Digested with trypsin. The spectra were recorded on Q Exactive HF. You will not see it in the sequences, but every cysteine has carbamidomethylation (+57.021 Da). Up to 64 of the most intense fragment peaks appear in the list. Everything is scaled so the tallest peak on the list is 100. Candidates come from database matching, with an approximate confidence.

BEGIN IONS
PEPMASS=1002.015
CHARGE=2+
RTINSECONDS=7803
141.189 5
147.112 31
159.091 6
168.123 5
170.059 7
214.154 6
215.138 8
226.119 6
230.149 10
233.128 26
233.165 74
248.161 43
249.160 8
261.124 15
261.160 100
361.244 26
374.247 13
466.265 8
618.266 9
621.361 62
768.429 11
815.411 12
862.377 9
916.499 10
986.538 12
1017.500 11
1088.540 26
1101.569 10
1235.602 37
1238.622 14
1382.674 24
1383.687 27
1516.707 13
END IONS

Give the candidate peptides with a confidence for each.
LFILDYHDAFFPYLTK
Posterior probability: 0.99
Runners-up: nothing close

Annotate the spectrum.
- b(2)+, 261.160
- a(2)+, 233.165
- y(5)+, 621.361
- y(2)+, 248.161
- b(10)+, 1235.602
- y(1)+, 147.112
- y(11)-H2O+, 1383.687
- b(9)+, 1088.540
- int PY-CO, 233.128
- y(3)+, 361.244
- b(11)+, 1382.674
- int PY, 261.124
- y(10)+, 1238.622
- b(3)+, 374.247
- y(12)+, 1516.707
- y(8)+, 986.538
- y(13)++, 815.411
- y(6)+, 768.429
- b(8)+, 1017.500
- y(2)-H2O+, 230.149
- y(9)+, 1101.569
- int LT, 215.138

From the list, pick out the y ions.
y1, y2, y3, y5, y6, y8, y9, y10, y12 and y13.

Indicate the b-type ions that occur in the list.
b2, b3, b8, b9, b10 and b11.